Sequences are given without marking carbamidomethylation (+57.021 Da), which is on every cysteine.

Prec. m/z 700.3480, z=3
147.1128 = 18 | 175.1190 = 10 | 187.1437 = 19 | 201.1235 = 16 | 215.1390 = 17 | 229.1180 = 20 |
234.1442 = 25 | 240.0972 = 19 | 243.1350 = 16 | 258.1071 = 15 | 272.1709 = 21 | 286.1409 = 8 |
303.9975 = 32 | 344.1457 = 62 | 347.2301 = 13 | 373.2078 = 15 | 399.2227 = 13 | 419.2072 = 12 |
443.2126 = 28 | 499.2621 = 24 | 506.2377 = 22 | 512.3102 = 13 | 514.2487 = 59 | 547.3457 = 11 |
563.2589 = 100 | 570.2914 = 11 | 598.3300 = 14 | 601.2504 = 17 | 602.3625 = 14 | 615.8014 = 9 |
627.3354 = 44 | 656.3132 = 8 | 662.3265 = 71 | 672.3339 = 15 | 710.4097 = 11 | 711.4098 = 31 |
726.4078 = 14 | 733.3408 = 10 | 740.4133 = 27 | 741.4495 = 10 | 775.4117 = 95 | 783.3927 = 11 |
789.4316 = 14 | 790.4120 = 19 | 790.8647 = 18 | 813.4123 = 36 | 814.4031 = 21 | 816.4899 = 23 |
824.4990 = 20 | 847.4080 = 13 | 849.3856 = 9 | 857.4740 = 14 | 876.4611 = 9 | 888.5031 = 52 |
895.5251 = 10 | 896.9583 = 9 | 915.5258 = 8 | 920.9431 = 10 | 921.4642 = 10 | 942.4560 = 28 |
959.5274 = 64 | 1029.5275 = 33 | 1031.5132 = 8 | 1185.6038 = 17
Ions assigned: b7+ 813.4123 | y9+ 1029.5275 | b8+ 942.4560 | y2+ 234.1442 | y1+ 147.1128 | y7+ 857.4740 | y3+ 347.2301 | y5+ 547.3457 | y10-H2O++ 570.2914 | y6+ 710.4097
Peptide matches:
- REEEGVLEQGDFYSLLSK (probable)
Monoisotopic mass: 2098.0219 Da
Mass error: +0.1 ppm
Matched intensity: 14%
Cleavages seen: 9 of 17
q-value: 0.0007
Taxon: Bos taurus
Measured neutral mass: 2098.022 Da

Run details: Organism: Bos taurus. The study asks how a high versus moderate plane of nutrition from 2 to 12 weeks of age affects the proteome of the hypothalamic arcuate nucleus in dairy bull calves, in the context of earlier reproductive development. Arcuate nucleus tissue was collected at 12 weeks of age from calves in both diet groups and analysed by label-free proteomics, alongside miRNA and mRNA sequencing. Cleaved with trypsin. The mass spectrometer used was Q Exactive HF, with HCD as the fragmentation method.